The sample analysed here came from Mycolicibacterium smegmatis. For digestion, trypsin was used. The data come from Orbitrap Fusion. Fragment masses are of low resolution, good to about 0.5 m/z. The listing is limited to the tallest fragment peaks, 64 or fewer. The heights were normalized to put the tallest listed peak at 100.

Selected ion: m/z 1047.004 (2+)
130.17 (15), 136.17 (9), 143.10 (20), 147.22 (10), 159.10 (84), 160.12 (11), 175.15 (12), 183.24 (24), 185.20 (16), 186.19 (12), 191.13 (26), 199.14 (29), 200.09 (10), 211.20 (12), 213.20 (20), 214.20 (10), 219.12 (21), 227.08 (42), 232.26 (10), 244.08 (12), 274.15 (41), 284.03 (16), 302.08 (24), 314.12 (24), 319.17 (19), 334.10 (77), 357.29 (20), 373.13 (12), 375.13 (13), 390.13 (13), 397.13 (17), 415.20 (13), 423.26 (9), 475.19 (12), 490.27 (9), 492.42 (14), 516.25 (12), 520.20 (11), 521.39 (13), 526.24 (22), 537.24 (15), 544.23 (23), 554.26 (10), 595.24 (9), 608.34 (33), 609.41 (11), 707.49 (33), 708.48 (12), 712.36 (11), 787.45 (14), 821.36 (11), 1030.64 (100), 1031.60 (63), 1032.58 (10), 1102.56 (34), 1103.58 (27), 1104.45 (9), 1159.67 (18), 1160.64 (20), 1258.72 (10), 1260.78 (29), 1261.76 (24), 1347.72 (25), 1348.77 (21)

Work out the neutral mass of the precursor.
Using (m/z − 1.00728) × 2, the mass is 2091.993 Da.

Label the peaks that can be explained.
* 1030.64 = y10+
* 159.10 = immonium W
* 334.10 = b3+
* 1031.60 = y10+ iso1
* 608.34 = y6+
* 707.49 = y7+
* 1260.78 = y12+
* 191.13 = a2+
* 1347.72 = y13+
* 1261.76 = y12+ iso1
* 1348.77 = y13+ iso1
* 219.12 = b2+
* 319.17 = y3+
* 1159.67 = y11+
* 537.24 = y5+
* 787.45 = y15++
* 390.13 = y4+
* 708.48 = y7+ iso1
* 175.15 = y1+
* 609.41 = y6+ iso1
* 520.20 = b4+
* 232.26 = y2+

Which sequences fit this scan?
SMDWPESTEPLIVAFASGR
Confidence in the match: 99%